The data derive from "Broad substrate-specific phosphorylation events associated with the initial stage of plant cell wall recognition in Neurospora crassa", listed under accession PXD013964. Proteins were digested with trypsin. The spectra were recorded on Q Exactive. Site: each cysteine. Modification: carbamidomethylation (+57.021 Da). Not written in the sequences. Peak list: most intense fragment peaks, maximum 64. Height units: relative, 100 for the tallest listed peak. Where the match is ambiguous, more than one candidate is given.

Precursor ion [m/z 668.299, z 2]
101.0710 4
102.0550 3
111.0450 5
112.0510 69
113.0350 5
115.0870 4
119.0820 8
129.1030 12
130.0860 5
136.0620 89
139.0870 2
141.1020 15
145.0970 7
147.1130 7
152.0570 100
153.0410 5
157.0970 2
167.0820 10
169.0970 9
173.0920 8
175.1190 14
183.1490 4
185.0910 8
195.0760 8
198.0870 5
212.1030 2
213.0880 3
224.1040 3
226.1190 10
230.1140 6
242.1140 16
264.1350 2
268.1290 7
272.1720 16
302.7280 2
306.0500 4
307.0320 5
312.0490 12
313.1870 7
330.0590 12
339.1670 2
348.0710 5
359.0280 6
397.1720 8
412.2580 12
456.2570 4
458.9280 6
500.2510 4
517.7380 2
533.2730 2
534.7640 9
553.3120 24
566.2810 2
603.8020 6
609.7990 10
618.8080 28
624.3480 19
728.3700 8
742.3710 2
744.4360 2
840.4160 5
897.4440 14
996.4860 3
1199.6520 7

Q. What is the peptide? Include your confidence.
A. TAS[Phospho]VGTDAPPSPR
ID confidence: 0.99
Close rivals: none in contention

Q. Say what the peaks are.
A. a2 145.0970, b2 173.0920, y1 175.1190, b3-H3PO4 242.1140, y2 272.1720, y4 456.2570, y11-H3PO4 2+ 533.2730, y5 553.3120, y6 624.3480, y8 840.4160, y9 897.4440

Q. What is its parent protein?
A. Nuclear rim protein 1 (NCU04386, Q7RZ86), residues 424 to 436.

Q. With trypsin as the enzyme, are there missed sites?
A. Zero.